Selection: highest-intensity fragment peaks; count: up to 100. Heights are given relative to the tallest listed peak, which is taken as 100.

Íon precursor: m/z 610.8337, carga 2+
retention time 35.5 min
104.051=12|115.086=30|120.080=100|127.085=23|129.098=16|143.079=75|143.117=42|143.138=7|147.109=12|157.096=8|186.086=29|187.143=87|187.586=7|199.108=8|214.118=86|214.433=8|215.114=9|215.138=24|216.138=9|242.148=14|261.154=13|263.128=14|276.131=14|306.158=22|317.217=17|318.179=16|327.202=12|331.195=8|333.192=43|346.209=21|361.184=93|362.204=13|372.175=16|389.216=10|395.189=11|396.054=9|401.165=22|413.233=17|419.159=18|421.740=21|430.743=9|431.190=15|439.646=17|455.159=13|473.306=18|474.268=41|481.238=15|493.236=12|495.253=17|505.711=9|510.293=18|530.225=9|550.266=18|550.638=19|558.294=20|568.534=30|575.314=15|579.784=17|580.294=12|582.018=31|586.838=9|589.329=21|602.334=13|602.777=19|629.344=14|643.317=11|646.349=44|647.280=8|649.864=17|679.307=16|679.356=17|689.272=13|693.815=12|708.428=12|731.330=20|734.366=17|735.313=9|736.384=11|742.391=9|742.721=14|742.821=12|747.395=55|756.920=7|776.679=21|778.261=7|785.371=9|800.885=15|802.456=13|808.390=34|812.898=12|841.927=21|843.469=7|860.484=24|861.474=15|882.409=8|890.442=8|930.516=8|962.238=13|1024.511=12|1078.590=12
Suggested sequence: (+43.01)-VAFITGGGTGLGK [strong, 90%]
Mods: carbamylation on the N-terminus; Molecular formula: C54H89N15O17; Theoretical neutral mass: 1219.6561 Da; Precursor error: -2.7 ppm; Intensity explained: 36%; Cleavages seen: 8 of 12; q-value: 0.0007; From protein: 2,4-dienoyl-CoA reductase [(3E)-enoyl-CoA-producing], mitochondrial (DECR1, Q16698); Protein positions: 61-73; Protein's organism: Homo sapiens; Precursor neutral mass: 1219.653 Da
Peaks accounted for:
m/z 147.109: y(1)
m/z 317.217: y(3)
m/z 589.329: y(7)
m/z 646.349: y(8)
m/z 747.395: y(9)
m/z 860.484: y(10)
m/z 430.743: y(10)++
m/z 1078.590: y(12)
m/z 143.079: b(1)
m/z 214.118: b(2)
m/z 361.184: b(3)
m/z 474.268: b(4)
m/z 575.314: b(5)
m/z 421.740: y(10)-H2O++
m/z 115.086: a(1)
m/z 333.192: a(3)
m/z 362.204: internal-FIT
m/z 120.080: Imm-F

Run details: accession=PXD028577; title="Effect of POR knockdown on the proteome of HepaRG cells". The sample was taken from Homo sapiens. Proteomic effects of CRISPR/Cas9-mediated POR knockdown in the human hepatic cell line HepaRG were studied. Two independent POR knockdown lines were compared with a vector control line using label-free LC-MS/MS, with three biological replicates each. Experimental condition: strain: HepaRG; material: differentiated HepaRG cells. The peptides come from proteins digested with trypsin. Which instrument? 6550 iFunnel Q-TOF LC/MS.